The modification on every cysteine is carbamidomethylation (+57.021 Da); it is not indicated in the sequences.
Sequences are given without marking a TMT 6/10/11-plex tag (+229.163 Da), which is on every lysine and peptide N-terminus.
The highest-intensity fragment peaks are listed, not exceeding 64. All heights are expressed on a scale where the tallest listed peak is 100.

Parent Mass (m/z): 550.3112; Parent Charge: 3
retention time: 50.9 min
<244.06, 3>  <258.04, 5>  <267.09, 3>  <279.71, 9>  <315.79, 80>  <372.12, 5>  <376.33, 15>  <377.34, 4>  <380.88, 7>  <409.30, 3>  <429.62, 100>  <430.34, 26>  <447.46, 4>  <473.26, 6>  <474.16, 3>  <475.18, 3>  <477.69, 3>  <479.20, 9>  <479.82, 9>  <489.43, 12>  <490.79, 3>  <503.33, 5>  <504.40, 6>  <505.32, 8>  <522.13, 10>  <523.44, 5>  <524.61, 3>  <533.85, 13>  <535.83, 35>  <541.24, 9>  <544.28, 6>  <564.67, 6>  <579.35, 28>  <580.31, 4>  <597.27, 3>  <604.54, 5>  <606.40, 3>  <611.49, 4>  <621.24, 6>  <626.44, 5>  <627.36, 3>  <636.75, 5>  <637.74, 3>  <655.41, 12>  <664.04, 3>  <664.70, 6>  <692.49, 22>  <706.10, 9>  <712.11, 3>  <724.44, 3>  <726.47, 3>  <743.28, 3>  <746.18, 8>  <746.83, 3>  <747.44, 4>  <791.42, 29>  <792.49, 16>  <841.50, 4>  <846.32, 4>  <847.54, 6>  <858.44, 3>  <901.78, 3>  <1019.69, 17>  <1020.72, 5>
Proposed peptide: REDLDVLGLSFR
Conf.: confident
Could also be: -
PTMs: only the fixed ones
Molecular formula: C70[13C]4H122N19[15N]O22
Calculated monoisotopic mass: 1647.9147 Da
Matched intensity: 59%
Cleavages seen: 6 of 11
Source protein: Beta-arrestin-2 (ARRB2, P32121)
Measured neutral mass: 1647.912 Da
Peptide ends: one end was not made by the enzyme
Order taken from the database: R1-D3, L4-D5, S10-R12
Fragment ions:
<244.06, 3> [?]  <258.04, 5> [?]  <267.09, 3> [?]  <279.71, 9> [?]  <315.79, 80> [b3^2]  <372.12, 5> [?]  <376.33, 15> [?]  <377.34, 4> [?]  <380.88, 7> [?]  <409.30, 3> [y3]  <429.62, 100> [b5^2]  <430.34, 26> [?]  <447.46, 4> [?]  <473.26, 6> [?]  <474.16, 3> [?]  <475.18, 3> [?]  <477.69, 3> [?]  <479.20, 9> [b6^2]  <479.82, 9> [?]  <489.43, 12> [?]  <490.79, 3> [?]  <503.33, 5> [?]  <504.40, 6> [y4-H2O]  <505.32, 8> [y4-NH3]  <522.13, 10> [y4]  <523.44, 5> [?]  <524.61, 3> [?]  <533.85, 13> [?]  <535.83, 35> [b7^2]  <541.24, 9> [?]  <544.28, 6> [?]  <564.67, 6> [?]  <579.35, 28> [y5]  <580.31, 4> [y5 13C]  <597.27, 3> [?]  <604.54, 5> [?]  <606.40, 3> [?]  <611.49, 4> [?]  <621.24, 6> [?]  <626.44, 5> [?]  <627.36, 3> [?]  <636.75, 5> [?]  <637.74, 3> [?]  <655.41, 12> [b10-H2O^2]  <664.04, 3> [?]  <664.70, 6> [?]  <692.49, 22> [y6]  <706.10, 9> [?]  <712.11, 3> [?]  <724.44, 3> [?]  <726.47, 3> [?]  <743.28, 3> [?]  <746.18, 8> [?]  <746.83, 3> [?]  <747.44, 4> [?]  <791.42, 29> [y7]  <792.49, 16> [y7 13C]  <841.50, 4> [?]  <846.32, 4> [?]  <847.54, 6> [?]  <858.44, 3> [b5]  <901.78, 3> [?]  <1019.69, 17> [y9]  <1020.72, 5> [y9 13C]

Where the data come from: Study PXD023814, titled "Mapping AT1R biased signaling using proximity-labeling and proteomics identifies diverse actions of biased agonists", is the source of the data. The sample analysed here came from Homo sapiens. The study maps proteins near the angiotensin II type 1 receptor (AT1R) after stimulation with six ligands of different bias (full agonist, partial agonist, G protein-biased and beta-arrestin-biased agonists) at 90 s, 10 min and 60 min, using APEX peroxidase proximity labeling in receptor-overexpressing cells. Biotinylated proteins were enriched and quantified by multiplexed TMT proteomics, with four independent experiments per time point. Recorded for this sample: material: cells (streptavidin-enriched proximity-labeled proteins); genotype: doxycycline-inducible AT1R-APEX overexpression; extract: biotin-streptavidin enrichment; method: TMT multiplexed labeling, Orbitrap. Enzymatic digestion was performed using trypsin. Fragmentation | CID. The fragment scans are low resolution (about ±0.5 m/z).